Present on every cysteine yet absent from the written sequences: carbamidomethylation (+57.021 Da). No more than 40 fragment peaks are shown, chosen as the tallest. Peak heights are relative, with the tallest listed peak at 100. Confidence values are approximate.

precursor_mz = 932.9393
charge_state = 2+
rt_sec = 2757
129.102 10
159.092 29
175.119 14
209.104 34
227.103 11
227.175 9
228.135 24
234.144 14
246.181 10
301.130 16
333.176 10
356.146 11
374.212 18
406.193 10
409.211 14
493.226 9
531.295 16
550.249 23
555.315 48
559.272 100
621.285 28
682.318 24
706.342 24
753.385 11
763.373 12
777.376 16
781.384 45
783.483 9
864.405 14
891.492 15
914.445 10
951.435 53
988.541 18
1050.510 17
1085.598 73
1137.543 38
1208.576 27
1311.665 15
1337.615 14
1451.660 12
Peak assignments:
234.144	y2
406.193	y4
493.226	y5
550.249	y6
621.285	y7
777.376	y9
864.405	y10
951.435	y11
1050.510	y12
1137.543	y13
1208.576	y14
1337.615	y15
1451.660	y16
228.135	b2
914.445	b8
129.102	y1-H2O
159.092	imm. W
Matches:
- INWNEASVSSGVAGSGDSK (almost certain)
PTMs: none | Mass error: +2.2 ppm | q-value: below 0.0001
Likely interfering peptide: HASLTGDVPPPPAAPPDVK/2 at m/z 933.49, with b2 209.104, y2 246.181, y5 555.315, b7 682.318, b8 781.384, y9 891.492, y10 988.541, y11 1085.598, b14 1311.665

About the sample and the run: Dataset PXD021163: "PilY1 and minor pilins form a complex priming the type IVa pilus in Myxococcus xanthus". Sample species: Myxococcus xanthus DK 1622. The sample: strain: DK1622 derivative. The proteins were cleaved with trypsin. Acquisition instrument: Q Exactive.